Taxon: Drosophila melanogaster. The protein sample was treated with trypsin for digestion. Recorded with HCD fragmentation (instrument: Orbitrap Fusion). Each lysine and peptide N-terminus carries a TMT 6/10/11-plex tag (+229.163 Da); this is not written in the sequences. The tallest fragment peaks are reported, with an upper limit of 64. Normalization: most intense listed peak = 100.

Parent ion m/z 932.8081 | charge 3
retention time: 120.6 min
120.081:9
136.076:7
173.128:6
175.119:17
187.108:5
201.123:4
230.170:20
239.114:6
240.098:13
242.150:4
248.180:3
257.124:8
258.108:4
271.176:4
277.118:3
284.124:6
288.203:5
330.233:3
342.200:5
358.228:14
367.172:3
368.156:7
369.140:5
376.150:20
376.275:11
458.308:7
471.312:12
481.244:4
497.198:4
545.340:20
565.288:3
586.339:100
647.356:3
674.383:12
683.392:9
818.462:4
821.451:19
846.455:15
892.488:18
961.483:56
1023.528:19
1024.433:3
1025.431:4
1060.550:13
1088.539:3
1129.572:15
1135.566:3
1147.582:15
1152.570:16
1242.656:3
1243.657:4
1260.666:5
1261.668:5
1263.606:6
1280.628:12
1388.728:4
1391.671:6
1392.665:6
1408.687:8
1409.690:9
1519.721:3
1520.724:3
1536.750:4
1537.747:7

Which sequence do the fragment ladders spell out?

At charge 3+, a precursor m/z of 932.8081 gives a neutral mass of 2795.402 Da.

We read the y series from the C-terminus, starting from water plus a proton (19.018):
y1 175.119: +156.101 = R
y2 288.203: +113.084 = L/I
y4 458.308: +170.105 = possibly A + V, or G + L/I
y5 545.340: +87.032 = S
y6 674.383: +129.043 = E
y7 821.451: +147.068 = F
y8 892.488: +71.037 = A
y9 1023.528: +131.040 = M
y10 1152.570: +129.042 = E
y11 1280.628: +128.058 = Q
y12 1408.687: +128.059 = Q
y13 1536.750: +128.063 = Q
Step from the final y ion to the whole peptide (MH+): 1259.66 = a gap that this step does not resolve

From a start of one proton (1.007), the b ions read from the N-terminal end:
b1 358.228: +357.221 = Q with the terminal +229.16
b2 471.312: +113.084 = L/I
b3 586.339: +115.027 = D
b4 683.392: +97.053 = P
b5 846.455: +163.063 = Y
b6 961.483: +115.028 = D
b7 1060.550: +99.067 = V
b8 1147.582: +87.032 = S
b9 1260.666: +113.084 = L/I
b10 1388.728: +128.062 = Q

Putting the steps together: QLDPYDVSLQQQEMAFES[170.105]LR. This is not a full sequence. Each L may be isoleucine.

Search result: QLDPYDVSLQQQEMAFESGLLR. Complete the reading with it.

GL accounts for the 170.105 gap (calc. 170.106).
Total: 2795.400 Da calculated, 2795.402 Da from the precursor.

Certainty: 0.99
Fragment matches:
120.081	F immonium
136.076	Y immonium
173.128	internal SL-CO
175.119	y1
187.108	internal VS
201.123	internal SL
230.170	whole tag
240.098	internal QE-H2O
242.150	internal LQ
257.124	internal QQ
258.108	internal QE
271.176	y2-NH3
277.118	internal FE
288.203	y2
330.233	a1
358.228	b1
376.150	internal DPY
458.308	y4
471.312	b2
545.340	y5
586.339	b3
674.383	y6
683.392	b4
818.462	a5
821.451	y7
846.455	b5
892.488	y8
961.483	b6
1023.528	y9
1060.550	b7
1129.572	b8-H2O
1147.582	b8
1152.570	y10
1242.656	b9-H2O
1243.657	b9-H2O isotope
1260.666	b9
1261.668	b9 isotope
1263.606	y11-NH3
1280.628	y11
1388.728	b10
1391.671	y12-NH3
1392.665	y12-NH3 isotope
1408.687	y12
1409.690	y12 isotope
1519.721	y13-NH3
1520.724	y13-NH3 isotope
1536.750	y13